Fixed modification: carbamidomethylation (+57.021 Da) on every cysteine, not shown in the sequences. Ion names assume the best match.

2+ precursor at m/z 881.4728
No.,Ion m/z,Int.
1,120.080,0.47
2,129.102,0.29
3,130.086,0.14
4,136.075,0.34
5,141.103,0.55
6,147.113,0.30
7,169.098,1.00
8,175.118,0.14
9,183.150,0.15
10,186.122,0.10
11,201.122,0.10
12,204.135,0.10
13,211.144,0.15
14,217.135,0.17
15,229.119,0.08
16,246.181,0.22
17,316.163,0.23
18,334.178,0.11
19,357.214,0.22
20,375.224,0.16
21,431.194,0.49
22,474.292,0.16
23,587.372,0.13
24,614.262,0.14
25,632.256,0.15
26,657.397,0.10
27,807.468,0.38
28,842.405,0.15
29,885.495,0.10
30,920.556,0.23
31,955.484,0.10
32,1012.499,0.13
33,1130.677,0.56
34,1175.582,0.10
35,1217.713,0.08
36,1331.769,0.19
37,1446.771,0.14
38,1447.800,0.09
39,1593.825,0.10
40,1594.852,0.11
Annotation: 147.113 -> y1 +K, 246.181 -> y2 +V, 375.224 -> y3 +E, 474.292 -> y4 +V, 587.372 -> y5 +L, 807.468 -> y7 +GY, 920.556 -> y8 +I, 1130.677 -> y10 +PI, 1217.713 -> y11 +S, 1331.769 -> y13 +GG, 1446.771 -> y14 +D, 1593.825 -> y15 +F, 169.098 -> b2 +PA, 316.163 -> b3 +F, 431.194 -> b4 +D, 632.256 -> b7 +GGS, 842.405 -> b9 +PI, 955.484 -> b10 +I, 1012.499 -> b11 +G, 1175.582 -> b12 +Y, 129.102 -> y1-18, 130.086 -> y1-17, 357.214 -> y3-18, 614.262 -> b7-18, 141.103 -> a2, 183.150 -> int(PI-28), 201.122 -> int(VE-28), 211.144 -> int(PI), 229.119 -> int(VE), 334.178 -> int(IGY), 657.397 -> int(PIIGYL), 120.080 -> imm F, 136.075 -> imm Y
Proposed peptide: PAFDGGSPIIGYLVEVK
Confidence: 99%
Close rivals: none close
PTMs: none; Formula: C83H128N18O24; Theoretical neutral mass: 1760.9349 Da; Precursor mass error: -2.2 ppm; Cleavages seen: 13 of 16; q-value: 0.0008; Order not fixed by the main ion series: P1-A2, P8-I9

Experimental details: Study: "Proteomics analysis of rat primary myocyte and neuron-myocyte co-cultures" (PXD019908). The biological material was derived from Rattus norvegicus. The study asks how sympathetic neurons affect cardiomyocyte network dynamics and conduction, using neonatal rat cardiomyocyte monocultures and sympathetic stellate neuron–cardiomyocyte co-cultures. Label-free proteomics compared co-cultures with myocyte monocultures. Only the co-culture runs are in this set. The digesting enzyme was trypsin. Instrument | Q Exactive.